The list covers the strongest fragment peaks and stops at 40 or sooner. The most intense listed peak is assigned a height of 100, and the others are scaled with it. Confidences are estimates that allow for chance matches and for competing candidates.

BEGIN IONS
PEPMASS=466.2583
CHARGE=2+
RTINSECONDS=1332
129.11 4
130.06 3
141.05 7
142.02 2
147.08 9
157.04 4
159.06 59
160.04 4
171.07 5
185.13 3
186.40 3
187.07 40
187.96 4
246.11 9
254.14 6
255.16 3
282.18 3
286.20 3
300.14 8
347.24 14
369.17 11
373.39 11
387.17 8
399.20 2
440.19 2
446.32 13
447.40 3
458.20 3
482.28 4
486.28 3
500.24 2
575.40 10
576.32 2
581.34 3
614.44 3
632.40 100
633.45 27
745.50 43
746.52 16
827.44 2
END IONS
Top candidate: DALGEVTVK
How sure: 0.99
Other possibilities: none
Elemental formula: C40H70N10O15
Calculated mass: 930.5022 Da
Share of listed intensity explained: 82%
Bond coverage: 7 of 8
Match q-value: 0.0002
Protein's organism: Ruminiclostridium cellulolyticum
Peak labels: {"y1": 147.08, "y2": 246.11, "y3": 347.24, "y4": 446.32, "y5": 575.40, "y6": 632.40, "y7": 745.50, "y7²⁺": 373.39, "b2": 187.07, "b3": 300.14, "b5": 486.28, "y1-H2O": 129.11, "y6-H2O": 614.44, "b3-H2O": 282.18, "a2": 159.06, "a5": 458.20, "y4 13C": 447.40, "y5 13C": 576.32, "y6 13C": 633.45, "y7 13C": 746.52}

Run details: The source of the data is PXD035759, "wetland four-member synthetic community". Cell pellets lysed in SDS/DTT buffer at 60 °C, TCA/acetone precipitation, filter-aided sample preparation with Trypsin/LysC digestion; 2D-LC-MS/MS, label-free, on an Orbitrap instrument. Conditions of this sample: organism: Ruminiclostridium cellulolyticum + Desulfovibrio vulgaris + Methanospirillum hungatei + Methanosaeta concilii; strain: H10 + Hildenborough + JF-1 + GP6; material: cells (quad-culture cell pellet); medium: modified VM medium with 10 g/L cellulose. Proteolytic enzyme: trypsin. Mass spectrometer: LTQ Orbitrap Elite. Fragmentation method: HCD. Expect fragment mass errors of up to 0.5 m/z.